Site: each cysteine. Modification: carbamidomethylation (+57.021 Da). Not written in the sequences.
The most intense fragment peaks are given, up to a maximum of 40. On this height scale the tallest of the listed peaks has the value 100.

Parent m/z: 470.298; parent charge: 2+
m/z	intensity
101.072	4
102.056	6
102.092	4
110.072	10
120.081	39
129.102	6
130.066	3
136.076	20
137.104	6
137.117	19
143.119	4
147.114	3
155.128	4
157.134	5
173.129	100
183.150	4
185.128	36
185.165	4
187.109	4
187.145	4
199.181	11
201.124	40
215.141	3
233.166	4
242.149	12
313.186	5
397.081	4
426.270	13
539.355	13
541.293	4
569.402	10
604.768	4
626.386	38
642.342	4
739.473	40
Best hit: SLLSILQR(+10.01) (very strong, 99%)
Modifications: a heavy SILAC label on R8 | Elemental formula: C35[13C]6H76N8[15N]4O12 | Monoisotopic mass: 938.5788 Da | Explained intensity: 61% | Bonds covered: 6 of 7 | Protein: E3 ubiquitin-protein ligase HUWE1 (HUWE1, Q7Z6Z7) | Residues: 3225-3232 | Observed mass: 938.581 Da
Marked peaks: a_2 = 173.129; y_6 = 739.473; b_2 = 201.124; y_5 = 626.386; y_1 = 185.128; y_3 = 426.270; y_4 = 539.355; int LQ = 242.149; y_2 = 313.186; imm Q = 101.072

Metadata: Experimental condition: organism: Homo sapiens; hepatitis C virus; strain: Huh7.5; material: cell lysate streptavidin pull-down; extract: biotinylated proteins, streptavidin enrichment, in-gel trypsin digest. Digestion protease: trypsin. Instrument: Q Exactive (fragmentation by HCD).